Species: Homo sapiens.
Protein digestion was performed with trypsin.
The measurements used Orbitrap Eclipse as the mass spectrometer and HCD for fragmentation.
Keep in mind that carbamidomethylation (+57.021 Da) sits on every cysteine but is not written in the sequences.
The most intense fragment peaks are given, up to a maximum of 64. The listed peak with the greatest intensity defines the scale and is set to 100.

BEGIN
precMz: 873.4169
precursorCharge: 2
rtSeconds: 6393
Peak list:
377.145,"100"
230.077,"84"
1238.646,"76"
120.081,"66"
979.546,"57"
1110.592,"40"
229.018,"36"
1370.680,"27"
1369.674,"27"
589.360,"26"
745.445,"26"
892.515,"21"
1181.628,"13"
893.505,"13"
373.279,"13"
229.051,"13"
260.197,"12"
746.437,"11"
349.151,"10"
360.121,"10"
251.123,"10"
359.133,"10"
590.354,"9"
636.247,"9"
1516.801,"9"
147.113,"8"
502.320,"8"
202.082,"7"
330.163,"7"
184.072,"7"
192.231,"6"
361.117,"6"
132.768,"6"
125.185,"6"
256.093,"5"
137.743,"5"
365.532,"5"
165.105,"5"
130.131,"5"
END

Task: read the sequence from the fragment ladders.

In neutral form, the 2+ precursor at m/z 873.4169 has a mass of 1744.819 Da.

y series from the C-terminal end, starting value H2O + H+ (19.018):
y1 147.113: +128.095 = K
y2 260.197: +113.084 = L/I
y3 373.279: +113.082 = L/I
y4 502.320: +129.041 = E
y5 589.360: +87.040 = S
y 745.445: +156.085 = a gap consistent with R, or G + V
y 892.515: +147.070 = F
y 979.546: +87.031 = S
y 1110.592: +131.046 = M
y 1181.628: +71.036 = A
y 1238.646: +57.018 = G
y 1369.674: +131.028 = M
Subtract the last y ion from the whole peptide (MH+): 376.15 = residues left unassigned

In the b series, reading runs from the N-terminus and begins at a proton (1.007):
b2 230.077: +229.070 = a gap consistent with D + N
b3 377.145: +147.068 = F
b 636.247: +259.102 = a gap consistent with C(+57.02) + V, or M + Q

The steps fix <gap 229.070>FMGAMSF<gap 156.085>SELLK, where a mass stands for residues that they leave open. L stands for leucine or isoleucine, which have the same mass.

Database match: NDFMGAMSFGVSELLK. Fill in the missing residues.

Gap 229.070 -> ND (229.070)
Gap 156.085 -> GV (156.090)
The peptide's calculated mass is 1744.816 Da.

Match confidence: secure, 99%
Peak annotations: y1 (147.113), y2 (260.197), y3 (373.279), y4 (502.320), y5 (589.360), y7 (745.445), y8 (892.515), y9 (979.546), y10 (1110.592), y11 (1181.628), y12 (1238.646), y13 (1369.674), b2 (230.077), b3 (377.145), b6 (636.247), b3-H2O (359.133), b3-NH3 (360.121), a2 (202.082), a3 (349.151), internal SEL (330.163), immonium F (120.081), y13+i (1370.680)